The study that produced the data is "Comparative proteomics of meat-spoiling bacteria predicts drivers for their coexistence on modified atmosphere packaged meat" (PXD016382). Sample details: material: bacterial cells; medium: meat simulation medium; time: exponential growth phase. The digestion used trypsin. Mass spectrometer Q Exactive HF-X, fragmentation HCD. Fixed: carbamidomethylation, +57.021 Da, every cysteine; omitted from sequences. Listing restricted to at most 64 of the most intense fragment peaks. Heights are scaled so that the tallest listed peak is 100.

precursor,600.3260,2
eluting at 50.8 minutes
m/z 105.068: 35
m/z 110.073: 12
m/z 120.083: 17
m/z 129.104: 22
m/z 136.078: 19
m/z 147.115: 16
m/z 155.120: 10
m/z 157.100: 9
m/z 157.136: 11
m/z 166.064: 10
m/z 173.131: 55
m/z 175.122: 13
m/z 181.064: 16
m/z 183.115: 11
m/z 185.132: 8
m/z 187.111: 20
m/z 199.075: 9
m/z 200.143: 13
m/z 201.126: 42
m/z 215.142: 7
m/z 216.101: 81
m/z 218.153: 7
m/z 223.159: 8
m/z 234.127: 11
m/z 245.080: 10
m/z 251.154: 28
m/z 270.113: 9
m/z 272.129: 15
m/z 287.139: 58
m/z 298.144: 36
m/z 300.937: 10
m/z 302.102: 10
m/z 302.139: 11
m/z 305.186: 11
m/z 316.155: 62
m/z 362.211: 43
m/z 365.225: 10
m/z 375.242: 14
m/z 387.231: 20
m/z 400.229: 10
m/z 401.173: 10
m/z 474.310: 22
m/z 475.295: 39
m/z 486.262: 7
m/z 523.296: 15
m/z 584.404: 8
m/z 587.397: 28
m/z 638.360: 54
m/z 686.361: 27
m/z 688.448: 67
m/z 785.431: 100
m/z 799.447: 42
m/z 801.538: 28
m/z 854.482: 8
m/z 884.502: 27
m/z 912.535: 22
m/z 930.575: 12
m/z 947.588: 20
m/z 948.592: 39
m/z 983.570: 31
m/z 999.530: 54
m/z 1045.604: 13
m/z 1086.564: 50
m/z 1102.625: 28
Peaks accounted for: {"y(1) +K": 147.115, "y(3) +GT": 305.186, "y(4) +G": 362.211, "y(5) +I": 475.295, "y(6) +Y": 638.360, "y(7) +F": 785.431, "y(8) +V": 884.502, "y(9) +D": 999.530, "y(10) +S": 1086.564, "b(2) +LS": 201.126, "b(3) +D": 316.155, "y(1)-18": 129.104, "b(2)-18": 183.115, "b(3)-18": 298.144, "a(2)": 173.131, "int SDV": 302.139, "immonium F": 120.083, "immonium Y": 136.078}
Likeliest peptide: LSDVFYIGGTK [very strong]
PTMs: none
Chemical formula: C56H86N12O17
Calculated mass: 1198.6234 Da
Precursor error: +11.7 ppm
Share of listed intensity explained: 43%
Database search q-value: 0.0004
Order taken from the database: G9-T10
Likely interfering peptide: SQAILYSAFAK, charge 2, m/z 599.84; its peaks: b(2) 216.101, y(2) 218.153, b(3) 287.139, y(3) 365.225, y(5) 523.296, y(6) 686.361, y(7) 799.447, y(8) 912.535, y(9) 983.570